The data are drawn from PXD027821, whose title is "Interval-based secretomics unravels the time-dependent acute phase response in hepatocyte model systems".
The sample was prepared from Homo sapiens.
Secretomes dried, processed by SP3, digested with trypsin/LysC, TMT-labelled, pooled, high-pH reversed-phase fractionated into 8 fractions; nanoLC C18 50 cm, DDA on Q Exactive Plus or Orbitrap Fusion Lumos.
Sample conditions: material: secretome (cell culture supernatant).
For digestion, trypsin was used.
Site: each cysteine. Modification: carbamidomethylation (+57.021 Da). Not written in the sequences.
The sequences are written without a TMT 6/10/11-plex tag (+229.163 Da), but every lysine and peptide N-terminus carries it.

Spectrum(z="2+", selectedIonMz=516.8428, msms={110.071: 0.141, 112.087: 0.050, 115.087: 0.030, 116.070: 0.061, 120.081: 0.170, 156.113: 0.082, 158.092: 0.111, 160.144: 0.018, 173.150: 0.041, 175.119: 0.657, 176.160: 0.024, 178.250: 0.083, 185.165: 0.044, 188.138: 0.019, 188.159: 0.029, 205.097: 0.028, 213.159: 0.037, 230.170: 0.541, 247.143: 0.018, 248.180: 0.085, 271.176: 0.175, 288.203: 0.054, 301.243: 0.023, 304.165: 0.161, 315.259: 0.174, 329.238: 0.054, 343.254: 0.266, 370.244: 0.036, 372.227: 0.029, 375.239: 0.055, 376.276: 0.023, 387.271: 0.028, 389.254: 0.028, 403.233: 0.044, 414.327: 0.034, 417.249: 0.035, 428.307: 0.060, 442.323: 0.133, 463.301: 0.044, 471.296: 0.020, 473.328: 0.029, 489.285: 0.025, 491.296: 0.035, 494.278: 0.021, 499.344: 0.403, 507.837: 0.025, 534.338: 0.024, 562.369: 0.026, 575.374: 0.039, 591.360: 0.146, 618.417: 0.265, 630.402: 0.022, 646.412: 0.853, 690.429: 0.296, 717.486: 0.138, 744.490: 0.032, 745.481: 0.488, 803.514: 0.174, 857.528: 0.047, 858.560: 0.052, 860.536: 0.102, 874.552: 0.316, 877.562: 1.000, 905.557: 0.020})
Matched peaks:
112.09 → R-NH3 immonium
120.08 → F immonium
158.09 → y1-NH3
175.12 → y1
185.17 → int(VI-CO)
205.10 → int(GF)
213.16 → int(VI)
230.17 → intact tag
247.14 → int(FV)
271.18 → y2-NH3
288.20 → y2
304.17 → int(VGF)
315.26 → a1
343.25 → b1
370.24 → y3-NH3
387.27 → y3
403.23 → int(VGFV)
414.33 → a2
417.25 → int(GFVI)
442.32 → b2
499.34 → b3
507.84 → p-H2O(2+)
534.34 → y4
591.36 → y5
618.42 → a4
646.41 → b4
690.43 → y6
717.49 → a5
745.48 → b5
858.56 → b6
Candidate sequences:
  LVGFVIR 98%
Modifications: only the fixed ones | Elemental formula: C47[13C]4H86N11[15N]O10 | Residues the ladder does not order: none